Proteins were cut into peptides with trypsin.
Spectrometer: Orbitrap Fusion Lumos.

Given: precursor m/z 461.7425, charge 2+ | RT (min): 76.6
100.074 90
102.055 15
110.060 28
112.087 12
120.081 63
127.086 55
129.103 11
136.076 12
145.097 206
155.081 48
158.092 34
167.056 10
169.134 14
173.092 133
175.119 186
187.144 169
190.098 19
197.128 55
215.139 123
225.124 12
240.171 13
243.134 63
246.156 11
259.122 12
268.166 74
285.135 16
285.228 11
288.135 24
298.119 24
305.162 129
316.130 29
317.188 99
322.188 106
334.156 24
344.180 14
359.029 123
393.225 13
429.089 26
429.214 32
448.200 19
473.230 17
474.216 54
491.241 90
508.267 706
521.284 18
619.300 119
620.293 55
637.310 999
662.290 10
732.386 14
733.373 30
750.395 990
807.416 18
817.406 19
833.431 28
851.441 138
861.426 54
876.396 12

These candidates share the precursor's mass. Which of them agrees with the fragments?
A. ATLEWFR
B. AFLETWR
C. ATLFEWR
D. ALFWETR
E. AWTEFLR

Choice A, ATLEWFR.

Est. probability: 99%
Fragment matches:
mz,ion
637.310,y4
750.395,y5
508.267,y3
145.097,a2
175.119,y1
187.144,int(TL-CO)
851.441,y6
173.092,b2
305.162,y2-NH3
215.139,int(TL)
619.300,y4-H2O
322.188,y2
491.241,y3-NH3
268.166,b3-H2O
243.134,int(LE)
120.081,Imm-F
197.128,int(TL-H2O)
155.081,b2-H2O
158.092,y1-NH3
429.214,int(LEW)
733.373,y5-NH3
316.130,int(EW)
833.431,y6-H2O
288.135,int(EW-CO)
298.119,int(EW-H2O)
334.156,int(WF)
102.055,Imm-E
344.180,int(TLE)
732.386,y5-H2O
225.124,int(LE-H2O)
112.087,Imm-R-NH3